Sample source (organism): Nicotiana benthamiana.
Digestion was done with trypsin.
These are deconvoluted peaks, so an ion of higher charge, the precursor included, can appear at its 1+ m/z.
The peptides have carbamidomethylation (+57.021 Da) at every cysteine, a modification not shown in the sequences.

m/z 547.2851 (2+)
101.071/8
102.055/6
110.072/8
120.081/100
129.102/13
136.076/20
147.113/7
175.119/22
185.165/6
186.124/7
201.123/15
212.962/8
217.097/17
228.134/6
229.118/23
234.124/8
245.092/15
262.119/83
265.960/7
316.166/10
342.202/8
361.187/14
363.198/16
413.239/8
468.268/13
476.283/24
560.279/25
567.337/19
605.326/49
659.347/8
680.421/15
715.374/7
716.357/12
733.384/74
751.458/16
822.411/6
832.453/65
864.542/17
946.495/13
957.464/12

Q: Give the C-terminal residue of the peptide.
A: Arginine, written R.

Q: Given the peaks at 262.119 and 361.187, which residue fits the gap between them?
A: Gap 99.068: valine (V), residue mass 99.068.

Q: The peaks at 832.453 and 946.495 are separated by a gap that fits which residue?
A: The residue matching the gap of 114.042 is asparagine (N), residue mass 114.043.

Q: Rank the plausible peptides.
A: FNVQELSTR [0.99]

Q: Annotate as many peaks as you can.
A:
- imm. Q, 101.07
- imm. E, 102.06
- imm. F, 120.08
- y1+, 175.12
- int. LS, 201.12
- int. VQ, 228.13
- a2+, 234.12
- b2-NH3+, 245.09
- b2+, 262.12
- b3+, 361.19
- y3+, 363.20
- y4+, 476.28
- y5+, 605.33
- y6-H2O+, 715.37
- y6-NH3+, 716.36
- y6+, 733.38
- y7+, 832.45
- y8+, 946.50

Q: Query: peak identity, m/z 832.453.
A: The ion at m/z 832.453 is y7+, corresponding to the last 7 residues (VQELSTR), charge 1+.